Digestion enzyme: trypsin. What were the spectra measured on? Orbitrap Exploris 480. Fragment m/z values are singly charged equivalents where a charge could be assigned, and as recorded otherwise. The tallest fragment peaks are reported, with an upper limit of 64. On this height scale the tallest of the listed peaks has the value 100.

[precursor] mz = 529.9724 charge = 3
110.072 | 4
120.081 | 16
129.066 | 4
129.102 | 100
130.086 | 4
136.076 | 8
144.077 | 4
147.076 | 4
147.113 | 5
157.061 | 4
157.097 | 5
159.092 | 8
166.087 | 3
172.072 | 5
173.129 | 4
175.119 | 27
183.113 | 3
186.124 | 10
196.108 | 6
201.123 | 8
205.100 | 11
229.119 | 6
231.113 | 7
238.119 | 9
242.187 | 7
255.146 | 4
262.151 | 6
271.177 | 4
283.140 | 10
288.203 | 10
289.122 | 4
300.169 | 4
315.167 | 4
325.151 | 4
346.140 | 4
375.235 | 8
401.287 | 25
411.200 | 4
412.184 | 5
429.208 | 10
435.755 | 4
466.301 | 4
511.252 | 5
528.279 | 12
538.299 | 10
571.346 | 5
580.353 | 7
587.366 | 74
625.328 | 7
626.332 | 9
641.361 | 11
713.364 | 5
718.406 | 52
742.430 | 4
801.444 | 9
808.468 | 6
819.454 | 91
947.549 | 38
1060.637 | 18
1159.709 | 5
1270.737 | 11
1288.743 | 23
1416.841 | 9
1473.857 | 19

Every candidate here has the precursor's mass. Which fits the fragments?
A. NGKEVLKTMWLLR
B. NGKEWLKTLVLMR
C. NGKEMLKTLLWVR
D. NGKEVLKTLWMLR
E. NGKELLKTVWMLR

A, peptide NGKEVLKTMWLLR.

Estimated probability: 99%
Assigned peaks: 144.077 [a2], 159.092 [imm. W], 172.072 [b2], 175.119 [y1], 186.124 [int(GK)], 201.123 [int(EV-CO)], 229.119 [int(EV)], 242.187 [int(LK)], 271.177 [y2-NH3], 283.140 [b3-NH3], 288.203 [y2], 300.169 [b3], 315.167 [int(GKE)], 401.287 [y3], 411.200 [b4-H2O], 412.184 [b4-NH3], 429.208 [b4], 435.755 [b8^2+], 511.252 [b5-NH3], 528.279 [b5], 571.346 [y9-H2O^2+], 580.353 [y9^2+], 587.366 [y4], 641.361 [b6], 718.406 [y5], 801.444 [y6-H2O], 819.454 [y6], 947.549 [y7], 1060.637 [y8], 1159.709 [y9], 1270.737 [y10-H2O], 1288.743 [y10], 1416.841 [y11], 1473.857 [y12]